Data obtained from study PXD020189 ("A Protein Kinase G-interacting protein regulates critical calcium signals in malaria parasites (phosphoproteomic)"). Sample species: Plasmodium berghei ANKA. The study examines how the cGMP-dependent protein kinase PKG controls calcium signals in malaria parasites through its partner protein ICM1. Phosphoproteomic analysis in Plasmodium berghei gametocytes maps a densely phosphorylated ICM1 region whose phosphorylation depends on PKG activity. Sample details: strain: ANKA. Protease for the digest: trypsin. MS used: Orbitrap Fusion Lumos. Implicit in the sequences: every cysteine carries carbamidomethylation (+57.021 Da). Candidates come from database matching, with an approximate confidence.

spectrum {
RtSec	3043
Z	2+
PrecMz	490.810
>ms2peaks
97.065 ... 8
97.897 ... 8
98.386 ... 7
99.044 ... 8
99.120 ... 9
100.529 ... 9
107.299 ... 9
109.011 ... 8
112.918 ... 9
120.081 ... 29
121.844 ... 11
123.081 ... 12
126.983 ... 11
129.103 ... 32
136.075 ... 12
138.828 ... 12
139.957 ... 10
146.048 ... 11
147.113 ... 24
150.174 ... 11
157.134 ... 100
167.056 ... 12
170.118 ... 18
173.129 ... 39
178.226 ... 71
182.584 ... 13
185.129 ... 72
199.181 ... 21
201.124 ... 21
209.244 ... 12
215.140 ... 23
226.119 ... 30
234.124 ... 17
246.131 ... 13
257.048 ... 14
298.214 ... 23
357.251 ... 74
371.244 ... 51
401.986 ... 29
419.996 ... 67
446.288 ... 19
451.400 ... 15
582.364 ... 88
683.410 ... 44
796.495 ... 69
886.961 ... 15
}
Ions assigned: [(147.113, "y1"), (357.251, "y3"), (582.364, "y5"), (683.410, "y6"), (796.495, "y7"), (185.129, "b2"), (298.214, "b3"), (129.103, "y1-H2O"), (446.288, "y8-H2O 2+"), (157.134, "a2"), (215.140, "int(LT)"), (226.119, "int(PQ)")]
Potential peptides:
#1 ALLTPQPLK 0.99
Modified residues: none | Molecular formula: C46H81N11O12 | Explained intensity: 49% | Bond coverage: 5 of 8 | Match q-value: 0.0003 | Taxon: Plasmodium berghei